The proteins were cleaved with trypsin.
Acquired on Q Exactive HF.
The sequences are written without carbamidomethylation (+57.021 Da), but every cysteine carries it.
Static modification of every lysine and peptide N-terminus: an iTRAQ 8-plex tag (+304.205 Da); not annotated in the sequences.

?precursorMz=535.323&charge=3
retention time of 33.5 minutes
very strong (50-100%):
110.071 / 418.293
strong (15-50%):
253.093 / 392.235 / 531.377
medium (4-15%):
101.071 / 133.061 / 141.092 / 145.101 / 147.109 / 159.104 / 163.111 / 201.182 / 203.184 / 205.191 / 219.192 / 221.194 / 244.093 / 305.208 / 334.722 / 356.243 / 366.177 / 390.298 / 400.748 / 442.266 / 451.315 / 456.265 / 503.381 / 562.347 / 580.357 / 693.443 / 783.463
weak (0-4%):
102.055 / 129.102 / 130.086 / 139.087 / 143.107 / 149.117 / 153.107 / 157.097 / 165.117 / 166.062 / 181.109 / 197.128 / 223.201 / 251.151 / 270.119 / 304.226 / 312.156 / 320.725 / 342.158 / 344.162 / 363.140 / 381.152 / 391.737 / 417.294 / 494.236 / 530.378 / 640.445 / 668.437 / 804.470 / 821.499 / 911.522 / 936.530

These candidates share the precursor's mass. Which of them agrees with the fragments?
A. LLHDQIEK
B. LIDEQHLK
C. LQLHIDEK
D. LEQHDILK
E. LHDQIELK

Answer: A
Matched b and y ions: 13 for A, 3 for B, 3 for C, 2 for D and 5 for E.

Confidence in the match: 0.99
Assigned peaks: [(110.071, "H immonium"), (418.293, "b1"), (531.377, "b2"), (392.235, "b4++"), (253.093, "HD internal"), (451.315, "y1"), (456.265, "b5++"), (580.357, "y2"), (334.722, "b3++"), (305.208, "intact tag"), (503.381, "a2"), (390.298, "a1"), (783.463, "b4"), (244.093, "DQ internal"), (693.443, "y3"), (562.347, "y2-H2O"), (101.071, "Q immonium"), (366.177, "LHD internal"), (381.152, "HDQ internal"), (251.151, "LH internal"), (936.530, "y5"), (804.470, "y4-NH3"), (668.437, "b3"), (640.445, "a3"), (494.236, "LHDQ internal"), (821.499, "y4"), (911.522, "b5"), (102.055, "E immonium")]